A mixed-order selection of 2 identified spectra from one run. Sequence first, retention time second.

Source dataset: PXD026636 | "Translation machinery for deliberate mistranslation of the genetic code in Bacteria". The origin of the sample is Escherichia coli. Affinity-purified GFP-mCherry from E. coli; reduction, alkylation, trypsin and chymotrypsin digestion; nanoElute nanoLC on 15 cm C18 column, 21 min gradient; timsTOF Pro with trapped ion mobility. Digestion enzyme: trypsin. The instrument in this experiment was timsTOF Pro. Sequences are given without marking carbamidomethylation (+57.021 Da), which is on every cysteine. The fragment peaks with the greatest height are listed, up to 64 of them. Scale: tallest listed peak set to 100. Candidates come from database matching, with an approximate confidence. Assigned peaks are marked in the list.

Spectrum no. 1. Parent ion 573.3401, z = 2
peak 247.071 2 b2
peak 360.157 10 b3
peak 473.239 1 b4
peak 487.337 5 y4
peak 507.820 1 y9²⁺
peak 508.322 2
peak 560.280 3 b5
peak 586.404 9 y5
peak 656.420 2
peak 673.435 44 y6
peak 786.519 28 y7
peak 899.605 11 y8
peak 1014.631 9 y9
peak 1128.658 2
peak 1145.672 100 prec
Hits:
1) MDIISVALKR: almost certain
Retention time: 12.0 min

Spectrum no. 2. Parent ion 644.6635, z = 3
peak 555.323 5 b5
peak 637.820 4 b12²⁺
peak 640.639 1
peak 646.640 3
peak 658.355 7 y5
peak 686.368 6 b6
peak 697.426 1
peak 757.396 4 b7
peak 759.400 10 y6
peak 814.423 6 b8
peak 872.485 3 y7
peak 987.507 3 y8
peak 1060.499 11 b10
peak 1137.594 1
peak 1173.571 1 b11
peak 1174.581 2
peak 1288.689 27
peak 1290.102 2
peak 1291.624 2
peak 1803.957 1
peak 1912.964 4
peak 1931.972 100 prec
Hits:
1) RVEAVMAGMDITPEREK: almost certain
Retention time: 8.8 min